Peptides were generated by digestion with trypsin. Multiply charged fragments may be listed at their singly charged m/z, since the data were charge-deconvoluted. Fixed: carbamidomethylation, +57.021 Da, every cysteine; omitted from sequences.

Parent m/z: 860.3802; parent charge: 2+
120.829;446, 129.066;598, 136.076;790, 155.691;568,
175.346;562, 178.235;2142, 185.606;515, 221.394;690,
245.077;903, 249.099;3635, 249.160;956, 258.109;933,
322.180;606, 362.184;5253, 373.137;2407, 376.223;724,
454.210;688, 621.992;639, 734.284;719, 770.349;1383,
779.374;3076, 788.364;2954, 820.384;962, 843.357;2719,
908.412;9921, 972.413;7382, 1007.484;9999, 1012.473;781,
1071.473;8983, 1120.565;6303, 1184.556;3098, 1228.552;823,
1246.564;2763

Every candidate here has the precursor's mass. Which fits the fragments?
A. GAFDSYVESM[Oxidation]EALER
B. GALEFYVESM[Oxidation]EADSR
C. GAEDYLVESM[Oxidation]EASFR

C (GAEDYLVESM[Oxidation]EASFR). Match counts for b and y ions: 1 for A, 1 for B and 7 for C.

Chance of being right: 0.99
Peak labels: b2 129.066; imm Y 136.076; b3 258.109; b4 373.137; int YLV 376.223; y7-64 779.374; y7 843.357; y8-64 908.412; y8 972.413; y9-64 1007.484; y9 1071.473; y10-64 1120.565; y10 1184.556